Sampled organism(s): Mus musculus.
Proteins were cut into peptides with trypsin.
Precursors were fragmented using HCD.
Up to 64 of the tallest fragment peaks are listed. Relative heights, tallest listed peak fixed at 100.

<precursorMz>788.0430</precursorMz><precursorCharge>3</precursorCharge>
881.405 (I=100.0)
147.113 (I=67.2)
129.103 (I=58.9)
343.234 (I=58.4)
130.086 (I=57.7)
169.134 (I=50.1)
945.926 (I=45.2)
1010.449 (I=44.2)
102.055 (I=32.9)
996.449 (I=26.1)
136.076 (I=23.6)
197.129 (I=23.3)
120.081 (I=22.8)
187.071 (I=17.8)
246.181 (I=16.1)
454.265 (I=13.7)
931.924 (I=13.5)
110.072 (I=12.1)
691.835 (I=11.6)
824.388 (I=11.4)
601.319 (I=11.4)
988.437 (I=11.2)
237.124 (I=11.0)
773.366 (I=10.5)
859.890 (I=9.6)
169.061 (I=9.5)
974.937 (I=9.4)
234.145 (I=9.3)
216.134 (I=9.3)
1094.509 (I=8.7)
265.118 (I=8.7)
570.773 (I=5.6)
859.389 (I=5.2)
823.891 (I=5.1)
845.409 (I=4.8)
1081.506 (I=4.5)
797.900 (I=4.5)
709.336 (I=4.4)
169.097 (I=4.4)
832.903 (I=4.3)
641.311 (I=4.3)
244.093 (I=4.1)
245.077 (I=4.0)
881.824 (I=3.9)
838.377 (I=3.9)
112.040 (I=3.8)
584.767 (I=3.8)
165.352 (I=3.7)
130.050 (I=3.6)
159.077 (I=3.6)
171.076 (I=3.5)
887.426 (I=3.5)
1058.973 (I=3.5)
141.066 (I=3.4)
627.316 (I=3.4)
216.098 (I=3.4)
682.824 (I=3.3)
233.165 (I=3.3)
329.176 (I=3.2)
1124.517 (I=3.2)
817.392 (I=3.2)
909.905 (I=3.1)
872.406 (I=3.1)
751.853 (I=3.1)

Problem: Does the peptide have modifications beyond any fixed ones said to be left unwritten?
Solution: Yes, list carbamidomethylation on C8.

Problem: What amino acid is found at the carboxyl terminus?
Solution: K = lysine.

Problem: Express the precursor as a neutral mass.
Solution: The value is 2361.107 Da, the product of (m/z − 1.00728) and 3.

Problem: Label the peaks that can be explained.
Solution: 147.113 = y1+ +K, 246.181 = y2+ +V, 343.234 = y3+ +P, 601.319 = y5+ +EE, 817.392 = y7+ +TD, 1081.506 = y9+ +TY, 216.098 = b2+ +TN, 329.176 = b5++ +ERR, 584.767 = b9++, 641.311 = b10++ +I, 691.835 = b11++ +T, 773.366 = b12++ +Y, 823.891 = b13++ +T, 881.405 = b14++ +D, 945.926 = b15++ +E, 1010.449 = b16++ +E, 1058.973 = b17++ +P, 129.103 = y1-H2O+, 130.086 = y1-NH3+, 454.265 = y4-H2O+, 682.824 = b11-H2O++, 872.406 = b14-H2O++, 169.134 = internal PV-CO, 197.129 = internal PV, 237.124 = internal TY-CO, 244.093 = internal NE, 245.077 = internal DE, 265.118 = internal TY, 102.055 = imm(E), 120.081 = imm(F), 136.076 = imm(Y)

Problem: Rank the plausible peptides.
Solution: TNERRGFC[+57.0215]FITYTDEEPVK
Reliability: 99%

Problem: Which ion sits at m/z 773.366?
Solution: What appears at m/z 773.366 is b12++, namely the first 12 residues (TNERRGFCFITY), charge 2+.